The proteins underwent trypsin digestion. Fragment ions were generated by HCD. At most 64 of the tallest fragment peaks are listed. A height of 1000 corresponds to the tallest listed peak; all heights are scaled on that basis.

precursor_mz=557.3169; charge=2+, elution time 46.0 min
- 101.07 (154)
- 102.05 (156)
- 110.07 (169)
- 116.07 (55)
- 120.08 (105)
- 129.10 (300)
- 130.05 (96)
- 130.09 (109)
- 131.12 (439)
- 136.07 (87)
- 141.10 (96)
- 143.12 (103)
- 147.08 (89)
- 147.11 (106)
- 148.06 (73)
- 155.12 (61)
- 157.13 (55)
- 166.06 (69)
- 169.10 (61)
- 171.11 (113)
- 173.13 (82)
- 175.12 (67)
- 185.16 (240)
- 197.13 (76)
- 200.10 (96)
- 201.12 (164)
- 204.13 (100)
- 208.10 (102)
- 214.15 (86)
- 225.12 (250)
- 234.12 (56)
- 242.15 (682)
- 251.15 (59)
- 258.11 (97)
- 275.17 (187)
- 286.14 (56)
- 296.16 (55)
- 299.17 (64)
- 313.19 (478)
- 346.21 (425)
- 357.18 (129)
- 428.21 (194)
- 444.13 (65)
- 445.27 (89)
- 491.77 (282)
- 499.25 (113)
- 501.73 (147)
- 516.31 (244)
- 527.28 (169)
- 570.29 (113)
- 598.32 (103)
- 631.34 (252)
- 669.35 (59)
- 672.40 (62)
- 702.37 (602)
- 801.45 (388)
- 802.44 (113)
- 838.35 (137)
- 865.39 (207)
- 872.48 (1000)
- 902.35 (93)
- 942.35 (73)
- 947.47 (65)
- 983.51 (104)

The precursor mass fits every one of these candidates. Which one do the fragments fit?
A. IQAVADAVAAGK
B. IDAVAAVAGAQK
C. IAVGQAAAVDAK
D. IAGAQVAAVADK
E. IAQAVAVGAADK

Selected: A, IQAVADAVAAGK. Matched fragment ions of the b and y series: 14 for A, 3 for B, 1 for C, 5 for D and 4 for E.

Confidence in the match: secure
Peaks accounted for:
872.48	y10
242.15	b2
702.37	y8
313.19	b3
346.21	y4
801.45	y9
129.10	y1-H2O
491.77	y11-H2O²⁺
631.34	y7
225.12	b2-NH3
516.31	y6
275.17	y3
101.07	immonium Q
357.18	int AVAD
171.11	int AV
130.09	y1-NH3
147.11	y1
983.51	y11-NH3
598.32	b6
143.12	int AV-CO
204.13	y2
258.11	int ADA
200.10	int QA
445.27	y5
214.15	a2
299.17	int QAV
669.35	b7
286.14	int VAD
296.16	b3-NH3